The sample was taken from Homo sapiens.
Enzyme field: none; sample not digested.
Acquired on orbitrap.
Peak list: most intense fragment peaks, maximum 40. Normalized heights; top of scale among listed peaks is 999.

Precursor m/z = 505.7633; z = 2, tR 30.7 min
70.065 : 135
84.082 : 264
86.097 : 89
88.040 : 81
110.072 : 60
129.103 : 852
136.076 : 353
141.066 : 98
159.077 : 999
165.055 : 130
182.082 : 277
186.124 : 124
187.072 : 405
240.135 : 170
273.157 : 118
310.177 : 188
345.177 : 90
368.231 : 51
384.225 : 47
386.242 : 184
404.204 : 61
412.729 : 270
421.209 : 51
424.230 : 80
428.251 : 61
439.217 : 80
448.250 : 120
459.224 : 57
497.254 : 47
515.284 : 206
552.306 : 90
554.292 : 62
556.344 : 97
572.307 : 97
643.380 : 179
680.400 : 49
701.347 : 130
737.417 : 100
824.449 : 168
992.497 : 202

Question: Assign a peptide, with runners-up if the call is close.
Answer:
* DASGKIEKY 99%

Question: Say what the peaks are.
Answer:
182.082: y1
310.177: y2
439.217: y3
552.306: y4
680.400: y5
737.417: y6
824.449: y7
412.729: y7 2+
448.250: y8 2+
187.072: b2
459.224: b5
572.307: b6
701.347: b7
421.209: y3-H2O
554.292: b6-H2O
88.040: a1
159.077: a2
497.254: prec-NH3 2+
186.124: int GK
273.157: int SGK
386.242: int SGKI
428.251: int GKIE
84.082: K-NH3 immonium
86.097: L/I immonium
136.076: Y immonium

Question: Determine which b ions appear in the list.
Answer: b2, b5, b6 and b7.

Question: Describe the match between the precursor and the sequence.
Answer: The calculated m/z equals 505.7613; accordingly, the error equals +4.0 ppm.

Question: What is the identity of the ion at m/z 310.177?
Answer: m/z 310.177, ion y2, the last 2 residues (KY), charge 1+.

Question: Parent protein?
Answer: LIM domain and actin-binding protein 1 (LIMA1, Q9UHB6), residues 182 to 190.